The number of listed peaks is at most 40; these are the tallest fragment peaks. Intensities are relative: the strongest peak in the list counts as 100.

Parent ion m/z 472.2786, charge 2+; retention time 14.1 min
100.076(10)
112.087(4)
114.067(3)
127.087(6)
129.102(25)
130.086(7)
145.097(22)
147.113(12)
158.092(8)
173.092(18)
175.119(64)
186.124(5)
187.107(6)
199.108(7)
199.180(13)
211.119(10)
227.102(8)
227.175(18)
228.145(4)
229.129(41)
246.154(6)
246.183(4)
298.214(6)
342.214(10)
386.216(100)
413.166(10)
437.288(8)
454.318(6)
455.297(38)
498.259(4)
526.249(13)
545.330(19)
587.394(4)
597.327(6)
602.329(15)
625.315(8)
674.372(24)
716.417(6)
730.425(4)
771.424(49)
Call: ARIPVTMR
Certainty: highly likely
Calculated monoisotopic mass: 942.5433 Da
Error: -0.7 ppm
Protein: Probable dual-specificity RNA methyltransferase RlmN (rlmN, B2UNF2)
Measured neutral mass: 942.543 Da
Residues the ladder does not order: A1-R2, I3-M7
Explained peaks: 175.119 y1 | 716.417 y6 | 228.145 b2 | 158.092 y1-NH3 | 211.119 b2-NH3 | 112.087 immonium R-NH3

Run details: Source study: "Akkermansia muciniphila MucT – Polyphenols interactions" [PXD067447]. Sample from Akkermansia muciniphila ATCC BAA-835. The sample: strain: MucT (ATCC BAA-835); material: cells; medium: basal medium; treatment: vehicle control; time: 21 h. Protein digestion was performed with trypsin. The instrument in this experiment was Orbitrap Exploris 480; ions were fragmented by HCD.